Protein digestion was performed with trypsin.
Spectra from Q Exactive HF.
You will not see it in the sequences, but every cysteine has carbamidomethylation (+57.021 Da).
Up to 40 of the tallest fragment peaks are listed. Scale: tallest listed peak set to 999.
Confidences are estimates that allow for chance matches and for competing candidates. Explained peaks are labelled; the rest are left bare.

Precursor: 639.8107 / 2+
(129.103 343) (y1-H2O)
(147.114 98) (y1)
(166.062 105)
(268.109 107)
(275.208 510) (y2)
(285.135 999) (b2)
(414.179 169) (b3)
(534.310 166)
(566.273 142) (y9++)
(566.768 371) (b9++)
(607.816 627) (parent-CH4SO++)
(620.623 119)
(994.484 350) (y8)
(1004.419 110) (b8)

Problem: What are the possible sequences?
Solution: FHEM(ox)AEKDKK
P(correct): 0.99

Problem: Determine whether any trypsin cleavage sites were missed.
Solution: 2; cleavage was missed after K7 and K9.

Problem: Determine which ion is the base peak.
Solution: The annotation at m/z 285.135 is b2, which stands for the first 2 residues (FH), charge 1+.

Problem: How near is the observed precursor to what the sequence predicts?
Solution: The error is -0.4 ppm, given a calculated m/z of 639.8110.

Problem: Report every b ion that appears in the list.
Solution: b2, b3, b8 and b9.